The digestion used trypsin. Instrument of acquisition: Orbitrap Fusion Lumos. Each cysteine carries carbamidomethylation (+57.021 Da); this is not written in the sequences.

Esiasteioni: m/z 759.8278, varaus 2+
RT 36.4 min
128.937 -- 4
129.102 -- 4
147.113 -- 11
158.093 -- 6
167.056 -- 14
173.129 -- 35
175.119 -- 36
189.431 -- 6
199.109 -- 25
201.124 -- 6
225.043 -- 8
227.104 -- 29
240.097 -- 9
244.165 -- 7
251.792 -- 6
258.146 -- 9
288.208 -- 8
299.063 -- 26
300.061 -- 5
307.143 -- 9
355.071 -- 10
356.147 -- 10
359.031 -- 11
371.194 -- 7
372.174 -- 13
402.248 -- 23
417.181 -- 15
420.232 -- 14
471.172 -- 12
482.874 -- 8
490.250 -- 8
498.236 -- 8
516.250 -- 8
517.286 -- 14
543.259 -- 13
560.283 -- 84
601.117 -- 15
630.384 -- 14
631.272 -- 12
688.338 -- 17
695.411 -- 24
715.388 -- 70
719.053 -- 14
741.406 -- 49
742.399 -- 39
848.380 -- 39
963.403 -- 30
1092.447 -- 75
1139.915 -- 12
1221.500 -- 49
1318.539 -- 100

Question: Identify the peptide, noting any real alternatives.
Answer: SIPEEDCQPSNSR
Certainty: 0.99

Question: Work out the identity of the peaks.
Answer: 158.09 (y1-17), 173.13 (a2), 175.12 (y1), 199.11 (PE-28 internal), 201.12 (b2), 227.10 (PE internal), 356.15 (PEE internal), 471.17 (PEED internal), 543.26 (y5-17), 560.28 (y5), 688.34 (y6), 848.38 (y7), 963.40 (y8), 1092.45 (y9), 1221.50 (y10), 1318.54 (y11)

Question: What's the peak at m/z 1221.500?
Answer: The peak at m/z 1221.500 is assigned to y10, which represents the last 10 residues (EEDCQPSNSR), charge 1+.

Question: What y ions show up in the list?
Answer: y1, y5, y6, y7, y8, y9, y10 and y11.

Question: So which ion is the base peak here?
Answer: The ion y11 accounts for m/z 1318.539: the last 11 residues (PEEDCQPSNSR), charge 1+.

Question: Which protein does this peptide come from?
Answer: E1 ubiquitin-activating enzyme (g.42566, A0A1B6EJ56, Cuerna arida), residues 433 to 445.